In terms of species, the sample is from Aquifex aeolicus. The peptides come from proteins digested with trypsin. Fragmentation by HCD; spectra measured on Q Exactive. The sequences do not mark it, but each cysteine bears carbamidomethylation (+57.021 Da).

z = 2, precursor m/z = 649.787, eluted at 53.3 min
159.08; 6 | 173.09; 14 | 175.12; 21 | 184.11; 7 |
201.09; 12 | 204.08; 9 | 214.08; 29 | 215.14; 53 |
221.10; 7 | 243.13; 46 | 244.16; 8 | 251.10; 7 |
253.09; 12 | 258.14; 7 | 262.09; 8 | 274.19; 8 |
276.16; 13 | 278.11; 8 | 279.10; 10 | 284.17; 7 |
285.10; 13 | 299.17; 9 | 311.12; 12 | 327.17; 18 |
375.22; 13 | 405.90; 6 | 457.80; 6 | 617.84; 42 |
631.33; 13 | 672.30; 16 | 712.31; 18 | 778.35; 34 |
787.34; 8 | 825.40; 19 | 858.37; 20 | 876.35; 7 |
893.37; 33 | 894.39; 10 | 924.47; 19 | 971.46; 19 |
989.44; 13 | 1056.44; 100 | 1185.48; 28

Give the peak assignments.
175.12 y1
215.14 a2
243.13 b2
251.10 internal-YD-CO
274.19 y2
279.10 internal-YD
778.35 y6
876.35 y7-NH3
893.37 y7
1056.44 y8
1185.48 y9

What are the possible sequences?
IEYDQSCEVR
Estimated confidence: high
Runners-up: nothing close

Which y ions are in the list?
y1, y2, y6, y7, y8 and y9.

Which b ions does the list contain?
b2.

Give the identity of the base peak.
What appears at m/z 1056.44 is y8, namely the last 8 residues (YDQSCEVR), charge 1+.